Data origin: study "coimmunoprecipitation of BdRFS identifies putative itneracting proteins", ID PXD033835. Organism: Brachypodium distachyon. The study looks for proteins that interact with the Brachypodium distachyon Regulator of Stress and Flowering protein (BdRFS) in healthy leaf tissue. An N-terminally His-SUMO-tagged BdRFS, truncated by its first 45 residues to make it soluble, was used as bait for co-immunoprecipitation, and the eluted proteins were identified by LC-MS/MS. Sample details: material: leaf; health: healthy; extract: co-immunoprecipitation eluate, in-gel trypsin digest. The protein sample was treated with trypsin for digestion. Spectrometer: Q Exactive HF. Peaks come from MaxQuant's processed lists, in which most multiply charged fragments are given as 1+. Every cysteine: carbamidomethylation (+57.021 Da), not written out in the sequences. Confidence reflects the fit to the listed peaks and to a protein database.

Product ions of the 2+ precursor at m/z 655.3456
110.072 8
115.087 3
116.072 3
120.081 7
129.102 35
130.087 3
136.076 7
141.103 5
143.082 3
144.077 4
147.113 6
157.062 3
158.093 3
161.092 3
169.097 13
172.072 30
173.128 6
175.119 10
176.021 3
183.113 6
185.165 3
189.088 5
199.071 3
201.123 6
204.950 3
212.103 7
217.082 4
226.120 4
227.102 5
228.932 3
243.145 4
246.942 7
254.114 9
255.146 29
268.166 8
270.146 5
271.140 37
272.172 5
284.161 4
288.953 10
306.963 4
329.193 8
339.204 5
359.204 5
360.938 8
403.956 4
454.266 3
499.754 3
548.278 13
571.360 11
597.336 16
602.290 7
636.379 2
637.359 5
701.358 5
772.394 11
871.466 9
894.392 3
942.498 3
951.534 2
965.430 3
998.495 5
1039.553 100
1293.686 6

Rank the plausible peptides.
NGVPAVAVNEPSR
How sure: high

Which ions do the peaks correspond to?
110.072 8 ?
115.087 3 ?
116.072 3 ?
120.081 7 ?
129.102 35 ?
130.087 3 ?
136.076 7 ?
141.103 5 internal-PA-CO
143.082 3 ?
144.077 4 a_2
147.113 6 ?
157.062 3 ?
158.093 3 y_1-NH3
161.092 3 ?
169.097 13 internal-PA
172.072 30 b_2
173.128 6 ?
175.119 10 y_1
176.021 3 ?
183.113 6 ?
185.165 3 ?
189.088 5 ?
199.071 3 ?
201.123 6 ?
204.950 3 ?
212.103 7 ?
217.082 4 ?
226.120 4 ?
227.102 5 internal-EP
228.932 3 ?
243.145 4 a_3
246.942 7 ?
254.114 9 b_3-NH3
255.146 29 ?
268.166 8 internal-VPA
270.146 5 ?
271.140 37 b_3
272.172 5 ?
284.161 4 ?
288.953 10 ?
306.963 4 ?
329.193 8 ?
339.204 5 internal-PAVA
359.204 5 y_3
360.938 8 ?
403.956 4 ?
454.266 3 ?
499.754 3 ?
548.278 13 ?
571.360 11 ?
597.336 16 ?
602.290 7 y_5
636.379 2 ?
637.359 5 ?
701.358 5 y_6
772.394 11 y_7
871.466 9 y_8
894.392 3 ?
942.498 3 y_9
951.534 2 ?
965.430 3 ?
998.495 5 ?
1039.553 100 y_10
1293.686 6 ?

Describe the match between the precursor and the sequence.
Error in ppm: -1.5 (calculated m/z 655.3466).

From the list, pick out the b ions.
b2 and b3.

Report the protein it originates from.
RRM domain-containing protein (LOC100836479, A0A0Q3FM32), residues 127 to 139.